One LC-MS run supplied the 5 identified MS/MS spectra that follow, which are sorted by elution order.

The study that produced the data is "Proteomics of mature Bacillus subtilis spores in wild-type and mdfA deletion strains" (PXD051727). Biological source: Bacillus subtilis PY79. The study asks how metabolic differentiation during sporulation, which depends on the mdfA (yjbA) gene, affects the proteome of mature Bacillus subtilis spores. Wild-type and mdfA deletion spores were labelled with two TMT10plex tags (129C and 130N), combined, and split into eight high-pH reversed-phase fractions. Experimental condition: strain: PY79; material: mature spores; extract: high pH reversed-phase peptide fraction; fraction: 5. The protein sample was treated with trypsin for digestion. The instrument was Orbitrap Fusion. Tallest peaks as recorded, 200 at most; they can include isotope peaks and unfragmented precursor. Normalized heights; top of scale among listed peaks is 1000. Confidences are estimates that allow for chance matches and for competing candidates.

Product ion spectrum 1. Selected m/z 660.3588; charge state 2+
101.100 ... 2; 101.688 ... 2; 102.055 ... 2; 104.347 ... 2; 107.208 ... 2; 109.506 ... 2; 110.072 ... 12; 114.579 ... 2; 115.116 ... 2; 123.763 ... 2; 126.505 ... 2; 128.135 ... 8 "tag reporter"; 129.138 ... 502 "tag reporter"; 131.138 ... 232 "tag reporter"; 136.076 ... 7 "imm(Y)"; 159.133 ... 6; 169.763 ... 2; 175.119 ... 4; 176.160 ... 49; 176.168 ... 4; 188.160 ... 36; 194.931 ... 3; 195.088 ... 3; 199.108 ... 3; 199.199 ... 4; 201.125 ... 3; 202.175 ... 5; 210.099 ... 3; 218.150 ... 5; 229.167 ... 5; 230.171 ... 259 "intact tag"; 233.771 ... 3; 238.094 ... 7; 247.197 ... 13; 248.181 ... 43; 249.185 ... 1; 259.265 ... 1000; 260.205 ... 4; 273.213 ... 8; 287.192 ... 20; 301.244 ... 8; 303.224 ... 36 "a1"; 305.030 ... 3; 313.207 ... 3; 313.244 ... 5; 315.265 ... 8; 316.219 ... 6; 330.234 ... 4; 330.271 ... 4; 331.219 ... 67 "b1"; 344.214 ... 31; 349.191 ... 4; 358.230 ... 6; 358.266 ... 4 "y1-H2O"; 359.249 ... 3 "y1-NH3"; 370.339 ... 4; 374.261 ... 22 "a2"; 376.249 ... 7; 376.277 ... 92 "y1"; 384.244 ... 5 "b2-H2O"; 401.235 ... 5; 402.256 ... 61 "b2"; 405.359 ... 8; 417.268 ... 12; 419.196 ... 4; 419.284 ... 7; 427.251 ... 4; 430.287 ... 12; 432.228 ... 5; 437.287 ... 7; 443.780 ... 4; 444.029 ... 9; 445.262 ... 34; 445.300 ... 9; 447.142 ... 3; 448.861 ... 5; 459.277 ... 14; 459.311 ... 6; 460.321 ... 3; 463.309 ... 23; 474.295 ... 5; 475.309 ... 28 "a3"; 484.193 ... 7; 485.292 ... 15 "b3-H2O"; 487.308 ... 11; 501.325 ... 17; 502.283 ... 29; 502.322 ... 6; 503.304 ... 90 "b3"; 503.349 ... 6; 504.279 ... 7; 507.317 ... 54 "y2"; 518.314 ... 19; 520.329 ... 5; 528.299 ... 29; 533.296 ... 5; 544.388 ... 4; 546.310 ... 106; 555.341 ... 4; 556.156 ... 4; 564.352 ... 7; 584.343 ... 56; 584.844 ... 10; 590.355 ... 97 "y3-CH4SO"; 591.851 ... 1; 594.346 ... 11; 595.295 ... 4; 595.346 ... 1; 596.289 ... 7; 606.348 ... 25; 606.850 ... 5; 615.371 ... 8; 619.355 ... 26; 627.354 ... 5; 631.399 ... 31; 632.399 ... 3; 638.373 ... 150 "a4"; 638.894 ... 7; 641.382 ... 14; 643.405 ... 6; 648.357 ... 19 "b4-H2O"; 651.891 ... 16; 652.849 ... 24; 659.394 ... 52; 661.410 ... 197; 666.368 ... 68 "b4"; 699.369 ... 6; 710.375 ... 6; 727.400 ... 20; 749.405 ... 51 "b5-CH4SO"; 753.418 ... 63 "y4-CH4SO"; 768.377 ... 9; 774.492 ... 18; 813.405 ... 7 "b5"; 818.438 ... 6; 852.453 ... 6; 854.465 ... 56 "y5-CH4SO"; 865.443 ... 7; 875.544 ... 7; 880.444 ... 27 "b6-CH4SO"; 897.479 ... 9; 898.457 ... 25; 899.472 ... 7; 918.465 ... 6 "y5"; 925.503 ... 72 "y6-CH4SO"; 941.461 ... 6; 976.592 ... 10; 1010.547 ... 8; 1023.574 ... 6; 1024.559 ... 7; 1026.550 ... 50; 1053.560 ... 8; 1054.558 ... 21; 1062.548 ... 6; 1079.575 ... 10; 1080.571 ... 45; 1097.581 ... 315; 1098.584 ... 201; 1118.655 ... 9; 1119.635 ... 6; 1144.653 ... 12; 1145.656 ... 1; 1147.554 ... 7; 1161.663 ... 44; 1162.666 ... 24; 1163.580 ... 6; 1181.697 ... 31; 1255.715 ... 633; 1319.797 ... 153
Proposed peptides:
#1 [TMT6plex]-TATYM[Oxidation]MK[TMT6plex] - 0.90
From protein: Spore coat protein F-like protein YhcQ (yhcQ, P54601)
Residues: 90-96
Measured neutral mass: 1318.703 Da
Further peaks fit a co-eluting peptide: [TMT6plex]-NTTIPTSK[TMT6plex], 2+, precursor 660.40. Ions: b2 445.262, y2 463.309, b3 546.310, b4 659.394, y4 661.410, y5 774.492, y6 875.544, y7 976.592

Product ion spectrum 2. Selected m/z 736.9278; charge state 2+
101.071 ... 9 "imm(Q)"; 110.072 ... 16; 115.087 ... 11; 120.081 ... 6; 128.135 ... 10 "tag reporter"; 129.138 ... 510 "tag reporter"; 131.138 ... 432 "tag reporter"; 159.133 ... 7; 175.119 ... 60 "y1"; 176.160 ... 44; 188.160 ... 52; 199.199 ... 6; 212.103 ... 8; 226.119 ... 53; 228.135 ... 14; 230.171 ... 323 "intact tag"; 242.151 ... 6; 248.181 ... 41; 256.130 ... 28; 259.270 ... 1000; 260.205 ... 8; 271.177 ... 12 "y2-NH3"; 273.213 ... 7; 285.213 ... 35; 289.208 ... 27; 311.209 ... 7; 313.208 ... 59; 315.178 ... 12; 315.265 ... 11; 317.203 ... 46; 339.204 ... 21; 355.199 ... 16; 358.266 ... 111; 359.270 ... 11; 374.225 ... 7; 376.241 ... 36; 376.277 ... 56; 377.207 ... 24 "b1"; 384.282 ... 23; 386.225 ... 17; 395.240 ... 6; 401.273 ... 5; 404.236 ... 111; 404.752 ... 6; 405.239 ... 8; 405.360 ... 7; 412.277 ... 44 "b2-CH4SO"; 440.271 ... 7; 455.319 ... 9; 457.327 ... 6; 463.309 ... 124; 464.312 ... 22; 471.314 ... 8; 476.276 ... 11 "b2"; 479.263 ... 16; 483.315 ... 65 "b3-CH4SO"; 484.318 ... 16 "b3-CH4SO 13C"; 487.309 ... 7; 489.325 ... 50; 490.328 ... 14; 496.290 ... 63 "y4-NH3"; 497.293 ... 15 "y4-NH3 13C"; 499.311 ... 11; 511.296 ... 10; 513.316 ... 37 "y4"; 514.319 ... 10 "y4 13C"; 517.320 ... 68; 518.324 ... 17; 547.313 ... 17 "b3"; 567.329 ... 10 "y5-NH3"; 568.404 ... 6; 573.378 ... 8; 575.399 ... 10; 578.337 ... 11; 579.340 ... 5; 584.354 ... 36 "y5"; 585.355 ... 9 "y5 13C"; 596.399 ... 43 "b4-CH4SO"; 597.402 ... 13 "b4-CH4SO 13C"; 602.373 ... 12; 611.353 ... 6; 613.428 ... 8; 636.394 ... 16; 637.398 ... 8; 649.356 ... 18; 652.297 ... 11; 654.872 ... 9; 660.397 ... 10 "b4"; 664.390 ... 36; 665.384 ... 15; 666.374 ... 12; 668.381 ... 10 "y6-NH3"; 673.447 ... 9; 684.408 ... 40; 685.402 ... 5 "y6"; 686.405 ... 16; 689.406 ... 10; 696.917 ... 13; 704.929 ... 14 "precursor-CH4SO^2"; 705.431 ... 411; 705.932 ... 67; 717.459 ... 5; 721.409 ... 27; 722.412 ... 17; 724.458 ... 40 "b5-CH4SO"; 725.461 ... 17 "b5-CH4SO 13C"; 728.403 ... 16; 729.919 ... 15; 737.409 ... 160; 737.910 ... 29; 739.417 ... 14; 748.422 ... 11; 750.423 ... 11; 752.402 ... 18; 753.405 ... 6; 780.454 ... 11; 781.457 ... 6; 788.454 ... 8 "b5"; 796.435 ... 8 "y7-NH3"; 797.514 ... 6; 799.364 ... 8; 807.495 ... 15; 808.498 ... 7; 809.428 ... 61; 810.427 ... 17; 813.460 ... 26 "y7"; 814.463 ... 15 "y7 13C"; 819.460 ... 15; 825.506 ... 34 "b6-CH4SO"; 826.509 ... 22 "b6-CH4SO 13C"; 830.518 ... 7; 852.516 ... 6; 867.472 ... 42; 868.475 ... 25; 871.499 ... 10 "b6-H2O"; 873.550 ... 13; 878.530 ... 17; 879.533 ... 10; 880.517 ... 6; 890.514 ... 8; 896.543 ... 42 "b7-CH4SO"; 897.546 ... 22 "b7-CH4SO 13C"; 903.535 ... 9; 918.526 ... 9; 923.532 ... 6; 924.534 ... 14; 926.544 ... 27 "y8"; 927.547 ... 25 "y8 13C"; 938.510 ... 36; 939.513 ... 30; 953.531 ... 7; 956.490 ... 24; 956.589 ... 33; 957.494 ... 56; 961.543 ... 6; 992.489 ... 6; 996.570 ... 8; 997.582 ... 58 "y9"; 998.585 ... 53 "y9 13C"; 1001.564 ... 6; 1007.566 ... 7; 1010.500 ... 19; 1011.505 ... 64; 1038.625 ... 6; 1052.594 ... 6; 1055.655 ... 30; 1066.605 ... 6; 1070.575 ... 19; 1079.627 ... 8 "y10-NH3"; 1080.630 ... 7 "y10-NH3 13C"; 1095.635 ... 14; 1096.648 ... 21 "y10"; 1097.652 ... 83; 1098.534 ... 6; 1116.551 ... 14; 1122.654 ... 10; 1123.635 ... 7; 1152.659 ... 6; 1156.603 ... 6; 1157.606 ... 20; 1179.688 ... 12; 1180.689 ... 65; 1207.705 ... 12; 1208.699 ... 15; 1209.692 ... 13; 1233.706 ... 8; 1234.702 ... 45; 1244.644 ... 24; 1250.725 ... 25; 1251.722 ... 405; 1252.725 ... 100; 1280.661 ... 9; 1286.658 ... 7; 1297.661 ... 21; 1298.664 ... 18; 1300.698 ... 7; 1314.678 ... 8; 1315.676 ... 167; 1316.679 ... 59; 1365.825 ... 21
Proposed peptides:
#1 [TMT6plex]-M[Oxidation]VALQTAPQIR - 0.90
From protein: Uncharacterized protein YceH (yceH, O34833)
Residues: 224-234
Measured neutral mass: 1471.841 Da

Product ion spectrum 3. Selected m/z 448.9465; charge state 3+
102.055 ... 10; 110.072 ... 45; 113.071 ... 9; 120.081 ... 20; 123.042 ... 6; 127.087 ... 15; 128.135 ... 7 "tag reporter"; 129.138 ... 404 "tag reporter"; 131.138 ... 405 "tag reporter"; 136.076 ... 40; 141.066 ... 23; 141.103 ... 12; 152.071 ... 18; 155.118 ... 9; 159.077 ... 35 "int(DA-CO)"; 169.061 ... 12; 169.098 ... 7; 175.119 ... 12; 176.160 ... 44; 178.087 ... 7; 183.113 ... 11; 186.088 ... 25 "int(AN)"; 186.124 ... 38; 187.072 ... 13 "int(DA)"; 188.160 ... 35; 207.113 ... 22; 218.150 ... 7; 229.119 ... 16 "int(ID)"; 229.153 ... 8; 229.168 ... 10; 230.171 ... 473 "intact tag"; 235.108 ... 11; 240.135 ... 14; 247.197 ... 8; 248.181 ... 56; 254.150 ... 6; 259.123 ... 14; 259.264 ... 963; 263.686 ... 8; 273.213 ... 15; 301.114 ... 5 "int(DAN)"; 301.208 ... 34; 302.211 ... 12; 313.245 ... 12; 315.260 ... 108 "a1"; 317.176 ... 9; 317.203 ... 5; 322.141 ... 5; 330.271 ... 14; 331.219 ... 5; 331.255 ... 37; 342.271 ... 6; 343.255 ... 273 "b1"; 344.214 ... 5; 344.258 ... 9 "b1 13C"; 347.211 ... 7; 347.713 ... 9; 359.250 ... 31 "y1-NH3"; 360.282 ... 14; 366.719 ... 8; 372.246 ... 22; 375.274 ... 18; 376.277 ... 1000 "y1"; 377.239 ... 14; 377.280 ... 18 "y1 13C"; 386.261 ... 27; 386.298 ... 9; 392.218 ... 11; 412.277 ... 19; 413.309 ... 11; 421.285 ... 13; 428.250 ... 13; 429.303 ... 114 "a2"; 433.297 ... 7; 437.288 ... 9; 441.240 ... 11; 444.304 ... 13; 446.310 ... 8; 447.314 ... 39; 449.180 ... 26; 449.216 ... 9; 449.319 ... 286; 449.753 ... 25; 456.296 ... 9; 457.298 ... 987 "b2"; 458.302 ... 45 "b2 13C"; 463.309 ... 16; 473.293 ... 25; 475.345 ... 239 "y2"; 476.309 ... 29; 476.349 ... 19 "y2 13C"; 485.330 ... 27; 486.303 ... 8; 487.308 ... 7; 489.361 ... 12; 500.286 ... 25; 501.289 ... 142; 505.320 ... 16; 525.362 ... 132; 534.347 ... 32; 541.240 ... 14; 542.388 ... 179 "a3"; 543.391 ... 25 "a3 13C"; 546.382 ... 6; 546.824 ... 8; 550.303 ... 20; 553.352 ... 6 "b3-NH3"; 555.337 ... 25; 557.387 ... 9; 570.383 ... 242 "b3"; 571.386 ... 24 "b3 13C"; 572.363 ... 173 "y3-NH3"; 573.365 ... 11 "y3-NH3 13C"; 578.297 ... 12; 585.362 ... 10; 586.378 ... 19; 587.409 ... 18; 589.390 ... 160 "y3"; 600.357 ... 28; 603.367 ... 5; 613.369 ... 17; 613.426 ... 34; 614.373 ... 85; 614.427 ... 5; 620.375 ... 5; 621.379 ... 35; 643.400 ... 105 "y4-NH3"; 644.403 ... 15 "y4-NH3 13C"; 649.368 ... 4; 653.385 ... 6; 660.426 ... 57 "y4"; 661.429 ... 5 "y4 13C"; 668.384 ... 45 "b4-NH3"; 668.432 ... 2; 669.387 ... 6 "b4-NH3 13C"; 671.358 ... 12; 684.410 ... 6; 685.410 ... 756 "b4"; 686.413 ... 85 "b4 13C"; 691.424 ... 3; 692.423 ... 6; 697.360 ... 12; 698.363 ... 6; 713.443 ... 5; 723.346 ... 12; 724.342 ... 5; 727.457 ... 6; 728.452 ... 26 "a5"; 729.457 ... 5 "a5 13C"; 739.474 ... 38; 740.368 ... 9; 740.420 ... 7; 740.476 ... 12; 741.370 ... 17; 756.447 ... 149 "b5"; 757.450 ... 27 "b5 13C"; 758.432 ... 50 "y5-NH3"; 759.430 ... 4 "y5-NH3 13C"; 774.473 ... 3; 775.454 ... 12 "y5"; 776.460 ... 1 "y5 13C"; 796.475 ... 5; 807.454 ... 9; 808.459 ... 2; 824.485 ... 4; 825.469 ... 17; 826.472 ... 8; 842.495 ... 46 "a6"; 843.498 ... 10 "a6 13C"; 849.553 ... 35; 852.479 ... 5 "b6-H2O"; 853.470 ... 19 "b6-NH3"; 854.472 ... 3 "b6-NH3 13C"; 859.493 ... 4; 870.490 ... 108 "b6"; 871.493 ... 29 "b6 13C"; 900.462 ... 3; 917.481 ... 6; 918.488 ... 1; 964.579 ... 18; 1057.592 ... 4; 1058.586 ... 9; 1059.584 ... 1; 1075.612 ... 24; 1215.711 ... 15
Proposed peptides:
#1 [TMT6plex]-LNIDANVK[TMT6plex] - 0.99
From protein: Glycine--tRNA ligase beta subunit (glyS, P54381)
Residues: 337-344
Measured neutral mass: 1343.818 Da

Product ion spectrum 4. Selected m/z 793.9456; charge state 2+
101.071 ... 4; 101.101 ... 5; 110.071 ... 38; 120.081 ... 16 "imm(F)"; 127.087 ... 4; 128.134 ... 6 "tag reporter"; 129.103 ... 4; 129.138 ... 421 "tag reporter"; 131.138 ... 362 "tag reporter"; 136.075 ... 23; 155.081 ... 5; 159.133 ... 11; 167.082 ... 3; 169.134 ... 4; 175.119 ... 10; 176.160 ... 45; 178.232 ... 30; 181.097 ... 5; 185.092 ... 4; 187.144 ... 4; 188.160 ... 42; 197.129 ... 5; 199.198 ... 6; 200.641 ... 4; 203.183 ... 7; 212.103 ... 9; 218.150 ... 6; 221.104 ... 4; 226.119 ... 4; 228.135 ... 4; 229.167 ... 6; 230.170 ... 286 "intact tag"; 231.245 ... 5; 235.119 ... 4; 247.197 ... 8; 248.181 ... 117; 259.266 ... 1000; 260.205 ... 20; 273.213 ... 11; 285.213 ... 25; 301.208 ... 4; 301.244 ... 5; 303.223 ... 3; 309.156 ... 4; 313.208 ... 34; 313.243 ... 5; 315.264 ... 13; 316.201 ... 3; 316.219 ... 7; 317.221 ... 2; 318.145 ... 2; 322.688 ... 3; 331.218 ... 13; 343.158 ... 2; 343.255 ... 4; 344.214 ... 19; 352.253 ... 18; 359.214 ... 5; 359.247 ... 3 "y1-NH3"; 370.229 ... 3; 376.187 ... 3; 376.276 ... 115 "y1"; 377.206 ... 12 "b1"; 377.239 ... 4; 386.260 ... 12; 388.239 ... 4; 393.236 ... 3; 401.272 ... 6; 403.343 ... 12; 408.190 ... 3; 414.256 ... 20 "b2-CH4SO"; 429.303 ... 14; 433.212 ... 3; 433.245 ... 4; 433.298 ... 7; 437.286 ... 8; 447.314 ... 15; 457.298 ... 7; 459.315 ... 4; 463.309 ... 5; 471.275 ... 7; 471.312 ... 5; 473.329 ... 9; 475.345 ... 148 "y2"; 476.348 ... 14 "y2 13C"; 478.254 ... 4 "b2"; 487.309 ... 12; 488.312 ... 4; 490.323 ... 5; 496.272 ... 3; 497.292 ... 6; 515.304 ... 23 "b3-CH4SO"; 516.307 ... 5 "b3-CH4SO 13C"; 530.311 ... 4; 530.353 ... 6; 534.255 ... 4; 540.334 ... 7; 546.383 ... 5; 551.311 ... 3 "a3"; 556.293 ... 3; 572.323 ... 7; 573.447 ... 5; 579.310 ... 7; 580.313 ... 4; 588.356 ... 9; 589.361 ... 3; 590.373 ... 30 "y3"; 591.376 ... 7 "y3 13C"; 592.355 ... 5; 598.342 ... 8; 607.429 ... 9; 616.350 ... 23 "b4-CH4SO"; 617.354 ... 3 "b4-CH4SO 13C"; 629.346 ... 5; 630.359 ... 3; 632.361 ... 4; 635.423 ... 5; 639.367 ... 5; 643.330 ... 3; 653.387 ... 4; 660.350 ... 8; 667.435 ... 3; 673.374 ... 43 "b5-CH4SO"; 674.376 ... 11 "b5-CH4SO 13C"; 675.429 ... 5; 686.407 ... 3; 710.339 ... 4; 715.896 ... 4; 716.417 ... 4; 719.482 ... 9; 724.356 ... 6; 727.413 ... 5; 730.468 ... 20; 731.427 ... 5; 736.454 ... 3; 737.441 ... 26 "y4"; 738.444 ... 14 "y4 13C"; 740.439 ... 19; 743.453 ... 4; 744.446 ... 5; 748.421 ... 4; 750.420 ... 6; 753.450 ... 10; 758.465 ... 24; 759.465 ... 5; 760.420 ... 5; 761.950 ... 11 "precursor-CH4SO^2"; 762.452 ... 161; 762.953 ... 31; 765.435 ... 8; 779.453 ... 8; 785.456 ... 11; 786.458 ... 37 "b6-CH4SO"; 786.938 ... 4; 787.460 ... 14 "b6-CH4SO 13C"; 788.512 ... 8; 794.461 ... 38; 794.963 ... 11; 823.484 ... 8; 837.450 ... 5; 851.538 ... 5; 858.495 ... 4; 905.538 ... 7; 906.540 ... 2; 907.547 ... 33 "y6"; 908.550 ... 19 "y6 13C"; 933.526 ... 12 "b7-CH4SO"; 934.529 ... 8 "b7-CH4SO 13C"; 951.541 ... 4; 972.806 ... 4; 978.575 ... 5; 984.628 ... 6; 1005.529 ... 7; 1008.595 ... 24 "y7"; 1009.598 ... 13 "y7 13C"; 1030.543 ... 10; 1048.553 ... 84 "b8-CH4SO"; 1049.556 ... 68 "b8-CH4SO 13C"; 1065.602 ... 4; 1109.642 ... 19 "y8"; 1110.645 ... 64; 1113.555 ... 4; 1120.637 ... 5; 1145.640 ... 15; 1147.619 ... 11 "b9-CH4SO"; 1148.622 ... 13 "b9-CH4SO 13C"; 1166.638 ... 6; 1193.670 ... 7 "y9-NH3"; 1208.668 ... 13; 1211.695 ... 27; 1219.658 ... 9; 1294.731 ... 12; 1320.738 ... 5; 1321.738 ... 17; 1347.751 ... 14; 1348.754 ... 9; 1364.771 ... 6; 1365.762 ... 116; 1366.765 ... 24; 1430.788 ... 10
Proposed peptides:
#1 [TMT6plex]-M[Oxidation]TTTGLFDVK[TMT6plex] - 0.90
From protein: Adenine deaminase (adeC, P39761)
Residues: 560-569
Measured neutral mass: 1585.877 Da

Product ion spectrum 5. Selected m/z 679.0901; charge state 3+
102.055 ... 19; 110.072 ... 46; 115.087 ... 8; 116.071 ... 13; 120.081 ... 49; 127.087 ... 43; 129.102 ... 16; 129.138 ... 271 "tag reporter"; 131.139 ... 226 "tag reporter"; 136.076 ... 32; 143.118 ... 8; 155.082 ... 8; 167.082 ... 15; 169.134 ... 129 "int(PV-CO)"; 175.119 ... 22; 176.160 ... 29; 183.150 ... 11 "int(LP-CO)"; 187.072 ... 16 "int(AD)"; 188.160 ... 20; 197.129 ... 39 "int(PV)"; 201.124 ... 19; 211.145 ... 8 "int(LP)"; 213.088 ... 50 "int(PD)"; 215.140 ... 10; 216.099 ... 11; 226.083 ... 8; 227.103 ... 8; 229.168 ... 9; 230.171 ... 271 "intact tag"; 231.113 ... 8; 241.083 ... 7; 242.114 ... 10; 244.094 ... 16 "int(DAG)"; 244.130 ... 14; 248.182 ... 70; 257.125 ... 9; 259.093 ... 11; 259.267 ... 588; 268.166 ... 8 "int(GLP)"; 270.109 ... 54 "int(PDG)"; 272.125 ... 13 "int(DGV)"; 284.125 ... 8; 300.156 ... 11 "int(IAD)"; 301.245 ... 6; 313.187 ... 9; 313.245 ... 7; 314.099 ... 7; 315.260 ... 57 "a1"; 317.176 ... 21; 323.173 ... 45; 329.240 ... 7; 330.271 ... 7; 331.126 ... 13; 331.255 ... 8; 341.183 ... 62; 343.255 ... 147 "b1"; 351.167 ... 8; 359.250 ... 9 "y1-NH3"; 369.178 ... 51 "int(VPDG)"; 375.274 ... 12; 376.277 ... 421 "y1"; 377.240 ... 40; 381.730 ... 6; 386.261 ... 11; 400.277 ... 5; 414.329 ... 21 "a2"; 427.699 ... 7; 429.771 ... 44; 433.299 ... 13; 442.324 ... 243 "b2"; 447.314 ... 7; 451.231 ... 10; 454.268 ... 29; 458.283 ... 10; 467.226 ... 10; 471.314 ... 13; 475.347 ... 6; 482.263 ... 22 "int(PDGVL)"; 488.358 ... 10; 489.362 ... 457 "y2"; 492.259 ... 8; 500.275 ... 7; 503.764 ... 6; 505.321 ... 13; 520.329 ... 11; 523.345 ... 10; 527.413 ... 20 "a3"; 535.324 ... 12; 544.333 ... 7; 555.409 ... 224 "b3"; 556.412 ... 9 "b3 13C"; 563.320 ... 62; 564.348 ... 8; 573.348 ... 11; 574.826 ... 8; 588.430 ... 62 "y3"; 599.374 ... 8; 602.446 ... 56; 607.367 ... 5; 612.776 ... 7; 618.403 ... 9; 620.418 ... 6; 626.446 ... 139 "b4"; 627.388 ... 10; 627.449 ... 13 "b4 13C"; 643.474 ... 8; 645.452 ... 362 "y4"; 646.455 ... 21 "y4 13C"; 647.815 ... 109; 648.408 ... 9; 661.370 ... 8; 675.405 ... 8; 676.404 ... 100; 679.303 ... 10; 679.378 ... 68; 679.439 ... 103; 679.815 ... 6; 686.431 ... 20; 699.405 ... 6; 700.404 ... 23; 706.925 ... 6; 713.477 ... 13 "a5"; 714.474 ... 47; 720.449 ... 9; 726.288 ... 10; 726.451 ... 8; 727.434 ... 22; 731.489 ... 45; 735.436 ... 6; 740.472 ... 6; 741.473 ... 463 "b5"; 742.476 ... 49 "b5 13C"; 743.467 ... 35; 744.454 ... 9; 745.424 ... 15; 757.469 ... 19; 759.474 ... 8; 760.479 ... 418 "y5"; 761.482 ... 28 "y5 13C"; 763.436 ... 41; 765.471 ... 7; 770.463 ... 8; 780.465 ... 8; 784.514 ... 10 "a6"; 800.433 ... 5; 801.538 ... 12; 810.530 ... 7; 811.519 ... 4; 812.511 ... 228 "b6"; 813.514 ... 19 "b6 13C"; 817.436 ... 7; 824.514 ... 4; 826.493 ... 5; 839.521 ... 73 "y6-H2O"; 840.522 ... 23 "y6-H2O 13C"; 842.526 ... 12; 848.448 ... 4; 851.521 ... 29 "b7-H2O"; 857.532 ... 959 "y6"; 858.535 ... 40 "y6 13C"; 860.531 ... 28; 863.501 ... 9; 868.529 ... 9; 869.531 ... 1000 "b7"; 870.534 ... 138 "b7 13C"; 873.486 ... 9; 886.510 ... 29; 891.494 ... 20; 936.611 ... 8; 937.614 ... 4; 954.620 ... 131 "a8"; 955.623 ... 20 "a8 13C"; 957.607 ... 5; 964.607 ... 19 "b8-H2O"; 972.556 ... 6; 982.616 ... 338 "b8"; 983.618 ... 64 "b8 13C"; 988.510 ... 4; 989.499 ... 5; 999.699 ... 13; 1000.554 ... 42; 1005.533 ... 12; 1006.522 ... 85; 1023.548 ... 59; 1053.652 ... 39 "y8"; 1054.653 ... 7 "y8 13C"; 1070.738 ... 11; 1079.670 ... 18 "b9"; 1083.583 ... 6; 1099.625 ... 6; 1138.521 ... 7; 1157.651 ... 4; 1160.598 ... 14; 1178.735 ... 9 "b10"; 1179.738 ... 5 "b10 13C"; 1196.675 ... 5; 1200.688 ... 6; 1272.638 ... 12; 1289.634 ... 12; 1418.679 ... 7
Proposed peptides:
#1 [TMT6plex]-IVIADAGLPVPDGVLK[TMT6plex] - 0.99
From protein: D-ribose pyranase (rbsD, P36946)
Residues: 24-39
Measured neutral mass: 2034.248 Da